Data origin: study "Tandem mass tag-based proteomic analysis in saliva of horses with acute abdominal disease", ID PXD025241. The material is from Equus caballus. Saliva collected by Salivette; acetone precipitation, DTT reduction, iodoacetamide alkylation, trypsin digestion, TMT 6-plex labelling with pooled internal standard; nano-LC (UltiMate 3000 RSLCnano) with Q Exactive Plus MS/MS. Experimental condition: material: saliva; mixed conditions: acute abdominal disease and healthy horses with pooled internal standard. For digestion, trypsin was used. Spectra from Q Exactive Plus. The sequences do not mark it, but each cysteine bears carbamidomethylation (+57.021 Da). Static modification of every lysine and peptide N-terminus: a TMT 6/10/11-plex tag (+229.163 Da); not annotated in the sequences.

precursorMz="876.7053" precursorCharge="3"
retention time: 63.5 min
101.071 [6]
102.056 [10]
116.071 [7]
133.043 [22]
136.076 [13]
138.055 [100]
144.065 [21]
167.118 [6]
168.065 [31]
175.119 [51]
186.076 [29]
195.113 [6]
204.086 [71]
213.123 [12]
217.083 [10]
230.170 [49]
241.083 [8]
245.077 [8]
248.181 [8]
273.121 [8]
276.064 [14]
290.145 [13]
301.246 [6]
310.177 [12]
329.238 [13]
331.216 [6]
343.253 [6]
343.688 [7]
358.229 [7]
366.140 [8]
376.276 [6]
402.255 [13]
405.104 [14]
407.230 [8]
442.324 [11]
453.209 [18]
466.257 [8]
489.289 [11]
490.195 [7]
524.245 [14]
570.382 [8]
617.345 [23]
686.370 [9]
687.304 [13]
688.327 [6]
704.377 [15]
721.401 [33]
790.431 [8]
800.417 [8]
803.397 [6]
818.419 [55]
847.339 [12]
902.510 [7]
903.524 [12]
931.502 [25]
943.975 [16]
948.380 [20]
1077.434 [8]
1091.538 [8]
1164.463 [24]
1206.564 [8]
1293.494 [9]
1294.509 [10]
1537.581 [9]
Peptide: TASQSNICDEESETCYAYDR
P(correct): 0.99
Molecular formula: C103[13C]4H163N28[15N]O44S2
Precursor error: -0.5 ppm
Explained intensity: 48%
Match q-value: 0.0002
Precursor neutral mass: 2627.094 Da
Termini: one end was not made by the enzyme
Order not shown by the fragments: none
Annotation:
m/z 175.119: y1
m/z 290.145: y2
m/z 453.209: y3
m/z 524.245: y4
m/z 687.304: y5
m/z 847.339: y6
m/z 948.380: y7
m/z 1077.434: y8
m/z 1164.463: y9
m/z 1293.494: y10
m/z 1537.581: y12
m/z 331.216: b1
m/z 402.255: b2
m/z 489.289: b3
m/z 617.345: b4
m/z 704.377: b5
m/z 818.419: b6
m/z 931.502: b7
m/z 1091.538: b8
m/z 1206.564: b9
m/z 273.121: y2-NH3
m/z 686.370: b5-H2O
m/z 800.417: b6-H2O
m/z 405.104: internal CDE
m/z 101.071: Q immonium
m/z 102.056: E immonium
m/z 133.043: C(cam) immonium
m/z 136.076: Y immonium
m/z 230.170: intact tag